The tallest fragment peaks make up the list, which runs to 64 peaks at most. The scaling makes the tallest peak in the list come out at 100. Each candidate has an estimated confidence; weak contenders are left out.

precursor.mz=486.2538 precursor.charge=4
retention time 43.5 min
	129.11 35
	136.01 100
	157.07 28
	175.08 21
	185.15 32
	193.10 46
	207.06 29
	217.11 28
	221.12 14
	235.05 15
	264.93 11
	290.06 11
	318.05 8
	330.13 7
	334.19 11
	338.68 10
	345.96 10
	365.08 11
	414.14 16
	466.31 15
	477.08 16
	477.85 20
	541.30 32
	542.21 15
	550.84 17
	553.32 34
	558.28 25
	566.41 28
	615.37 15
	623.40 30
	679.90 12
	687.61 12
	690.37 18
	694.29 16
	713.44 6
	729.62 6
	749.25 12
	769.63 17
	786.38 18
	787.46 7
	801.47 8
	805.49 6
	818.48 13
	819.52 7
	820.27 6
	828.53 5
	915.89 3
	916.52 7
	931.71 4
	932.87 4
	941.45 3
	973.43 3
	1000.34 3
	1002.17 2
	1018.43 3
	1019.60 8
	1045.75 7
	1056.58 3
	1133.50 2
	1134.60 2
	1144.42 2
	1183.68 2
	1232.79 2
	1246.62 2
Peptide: GYIAYELNSLQHHQLR [confident]
Modified residues: none
Matched intensity: 41%
Backbone bonds with an ion: 10 of 15
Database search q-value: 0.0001
From protein: acetyl-CoA carboxylase (LOC108715603, A0A1L8HZX3)
Species: Xenopus laevis
Precursor neutral mass: 1940.986 Da
Peaks accounted for:
- 136.01: immonium Y
- 157.07: y1-18
- 175.08: y1
- 193.10: a2
- 221.12: b2
- 334.19: b3
- 345.96: y5^2
- 466.31: y7^2
- 553.32: y4
- 623.40: y10^2
- 690.37: y5
- 769.63: y12^2
- 801.47: y6-17
- 818.48: y6
- 819.52: y6 13C
- 931.71: y7
- 1018.43: y8

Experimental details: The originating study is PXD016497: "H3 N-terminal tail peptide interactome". The origin of the sample is Xenopus laevis. The digesting enzyme was trypsin. Tandem mass spectra were obtained on Orbitrap Fusion by means of HCD fragmentation. MS2 resolution: low (0.5 m/z tolerance).